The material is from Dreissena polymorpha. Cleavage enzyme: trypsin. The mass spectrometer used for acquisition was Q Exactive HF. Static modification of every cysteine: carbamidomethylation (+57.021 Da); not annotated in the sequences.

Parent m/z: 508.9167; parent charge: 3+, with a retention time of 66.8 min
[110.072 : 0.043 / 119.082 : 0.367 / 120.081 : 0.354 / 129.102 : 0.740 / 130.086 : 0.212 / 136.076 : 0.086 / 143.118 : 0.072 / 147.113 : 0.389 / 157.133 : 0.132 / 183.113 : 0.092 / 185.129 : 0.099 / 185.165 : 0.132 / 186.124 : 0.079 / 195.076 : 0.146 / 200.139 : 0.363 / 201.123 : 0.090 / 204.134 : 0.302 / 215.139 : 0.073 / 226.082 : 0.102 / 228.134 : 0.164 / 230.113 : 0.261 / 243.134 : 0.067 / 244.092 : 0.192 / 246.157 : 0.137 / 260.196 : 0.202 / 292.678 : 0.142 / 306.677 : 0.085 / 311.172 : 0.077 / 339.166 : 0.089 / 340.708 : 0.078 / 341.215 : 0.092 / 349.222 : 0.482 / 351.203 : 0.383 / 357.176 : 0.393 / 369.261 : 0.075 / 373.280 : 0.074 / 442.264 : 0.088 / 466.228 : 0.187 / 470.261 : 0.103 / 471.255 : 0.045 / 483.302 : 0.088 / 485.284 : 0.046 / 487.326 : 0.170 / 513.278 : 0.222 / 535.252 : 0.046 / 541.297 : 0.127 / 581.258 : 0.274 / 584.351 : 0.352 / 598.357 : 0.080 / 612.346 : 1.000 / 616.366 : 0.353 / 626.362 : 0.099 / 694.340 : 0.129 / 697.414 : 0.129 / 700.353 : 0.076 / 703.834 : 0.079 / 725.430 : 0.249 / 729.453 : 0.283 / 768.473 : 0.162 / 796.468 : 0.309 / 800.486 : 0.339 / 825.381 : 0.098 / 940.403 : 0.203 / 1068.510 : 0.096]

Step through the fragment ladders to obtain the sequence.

From precursor m/z 508.9167 and charge 3+, the neutral mass comes to 1523.728 Da.

The y series goes from the C-terminus, and its starting value is water plus a proton (19.018):
y1 147.113: +128.095 = K
y2 204.134: +57.021 = G
y3 351.203: +147.069 = F
y4 466.228: +115.025 = D
y5 581.258: +115.030 = D
y6 694.340: +113.082 = L/I
y7 825.381: +131.041 = M
y8 940.403: +115.022 = D
y9 1068.510: +128.107 = K
Last y ion to whole peptide (MH+): 456.23 = a gap of unknown composition

Reading, N- to C-terminus: <456.23>KDMLDDFGK (unresolved stretches are given as masses). L stands for leucine or isoleucine, which have the same mass.

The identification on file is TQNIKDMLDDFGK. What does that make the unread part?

456.23 = TQNI (calculated 456.233)
Peptide mass: 1523.729 Da (calculated).

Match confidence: 0.99
Annotation:
- 147.113: y1
- 204.134: y2
- 351.203: y3
- 466.228: y4
- 581.258: y5
- 694.340: y6
- 825.381: y7
- 940.403: y8
- 1068.510: y9
- 230.113: b2
- 129.102: y1-18
- 130.086: y1-17
- 186.124: y2-18
- 703.834: y12-17(2+)
- 471.255: internal NIKD
- 120.081: imm F